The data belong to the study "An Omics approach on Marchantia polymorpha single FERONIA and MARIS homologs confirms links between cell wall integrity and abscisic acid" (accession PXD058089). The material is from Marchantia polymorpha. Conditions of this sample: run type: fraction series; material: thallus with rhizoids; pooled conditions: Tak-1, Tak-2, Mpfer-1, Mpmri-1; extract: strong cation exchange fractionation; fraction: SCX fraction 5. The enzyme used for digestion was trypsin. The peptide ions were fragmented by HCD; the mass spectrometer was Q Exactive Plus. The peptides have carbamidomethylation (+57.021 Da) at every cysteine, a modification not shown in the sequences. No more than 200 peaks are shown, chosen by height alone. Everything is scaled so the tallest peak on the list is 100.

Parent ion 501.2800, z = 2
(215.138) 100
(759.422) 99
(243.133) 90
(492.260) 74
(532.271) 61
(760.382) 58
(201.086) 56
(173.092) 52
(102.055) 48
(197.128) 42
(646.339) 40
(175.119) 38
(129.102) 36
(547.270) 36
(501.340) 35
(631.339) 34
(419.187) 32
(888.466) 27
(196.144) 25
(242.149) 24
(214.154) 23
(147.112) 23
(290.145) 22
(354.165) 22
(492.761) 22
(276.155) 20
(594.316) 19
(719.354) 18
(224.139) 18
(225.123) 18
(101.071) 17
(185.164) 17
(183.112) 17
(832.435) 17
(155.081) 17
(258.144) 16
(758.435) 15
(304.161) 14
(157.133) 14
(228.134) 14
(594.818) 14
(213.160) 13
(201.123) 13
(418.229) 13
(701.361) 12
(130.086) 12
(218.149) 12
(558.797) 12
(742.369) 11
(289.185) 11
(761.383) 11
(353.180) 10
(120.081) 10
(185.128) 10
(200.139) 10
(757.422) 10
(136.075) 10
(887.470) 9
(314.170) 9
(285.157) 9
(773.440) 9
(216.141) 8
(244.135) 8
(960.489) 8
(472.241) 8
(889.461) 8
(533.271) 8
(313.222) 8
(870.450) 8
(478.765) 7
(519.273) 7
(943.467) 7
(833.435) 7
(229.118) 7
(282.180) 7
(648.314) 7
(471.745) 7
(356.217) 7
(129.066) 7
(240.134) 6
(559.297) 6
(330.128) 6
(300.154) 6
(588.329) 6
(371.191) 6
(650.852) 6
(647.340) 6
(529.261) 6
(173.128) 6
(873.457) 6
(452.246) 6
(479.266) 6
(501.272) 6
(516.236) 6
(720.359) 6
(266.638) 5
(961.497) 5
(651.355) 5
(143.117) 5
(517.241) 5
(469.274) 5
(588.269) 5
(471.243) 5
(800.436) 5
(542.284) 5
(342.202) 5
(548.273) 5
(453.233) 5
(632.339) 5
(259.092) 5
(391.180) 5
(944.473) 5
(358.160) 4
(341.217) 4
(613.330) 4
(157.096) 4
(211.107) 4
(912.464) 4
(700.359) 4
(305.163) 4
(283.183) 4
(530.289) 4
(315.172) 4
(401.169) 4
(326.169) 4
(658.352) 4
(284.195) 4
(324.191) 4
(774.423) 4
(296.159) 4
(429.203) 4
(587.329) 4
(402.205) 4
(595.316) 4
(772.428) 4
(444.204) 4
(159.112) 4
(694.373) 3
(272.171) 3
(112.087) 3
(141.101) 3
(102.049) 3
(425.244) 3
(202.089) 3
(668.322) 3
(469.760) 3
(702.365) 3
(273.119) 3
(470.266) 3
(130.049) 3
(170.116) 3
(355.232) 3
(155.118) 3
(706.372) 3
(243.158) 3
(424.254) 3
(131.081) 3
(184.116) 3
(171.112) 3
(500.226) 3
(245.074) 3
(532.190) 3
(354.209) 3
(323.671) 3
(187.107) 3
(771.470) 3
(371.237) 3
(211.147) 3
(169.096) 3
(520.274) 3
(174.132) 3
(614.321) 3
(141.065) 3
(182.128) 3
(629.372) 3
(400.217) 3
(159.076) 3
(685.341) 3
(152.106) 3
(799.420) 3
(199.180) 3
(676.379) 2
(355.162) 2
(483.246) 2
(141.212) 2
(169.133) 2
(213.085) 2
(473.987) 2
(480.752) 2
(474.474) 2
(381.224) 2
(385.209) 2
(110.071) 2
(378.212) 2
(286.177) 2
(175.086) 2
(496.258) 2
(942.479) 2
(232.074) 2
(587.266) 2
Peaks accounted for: 102.055 is imm(E); 129.102 is y1-H2O; 130.086 is y1-NH3; 147.112 is y1; 200.139 is y2-H2O; 201.123 is y2-NH3; 215.138 is a2; 216.141 is a2 M+1; 218.149 is y2; 225.123 is b2-H2O; 243.133 is b2; 244.135 is b2 M+1; 289.185 is y3; 323.671 is y6^2+; 324.191 is internal ELV-H2O; 330.128 is internal EEA; 342.202 is internal ELV; 356.217 is b3; 358.160 is internal VEE; 400.217 is y4-H2O; 418.229 is y4; 471.243 is internal ELVE; 529.261 is y5-H2O; 547.270 is y5; 548.273 is y5 M+1; 646.339 is y6; 647.340 is y6 M+1; 759.422 is y7; 870.450 is y8-H2O; 888.466 is y8
Match: LELVEEAAK [0.99]
Modifications: none; Chemical formula: C44H76N10O16; Calculated monoisotopic mass: 1000.5441 Da; Error: +1.4 ppm; Explained intensity: 30%; Cleavages seen: 8 of 8; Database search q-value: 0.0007
Likely interfering peptide: AEIAGVQLAEKDEK, charge 3, m/z 500.94; its peaks: 201.086 is b2; 276.155 is y2; 314.170 is b3; 385.209 is b4; 391.180 is y3; 519.273 is y4; 648.314 is y5; 719.354 is y6; 832.435 is y7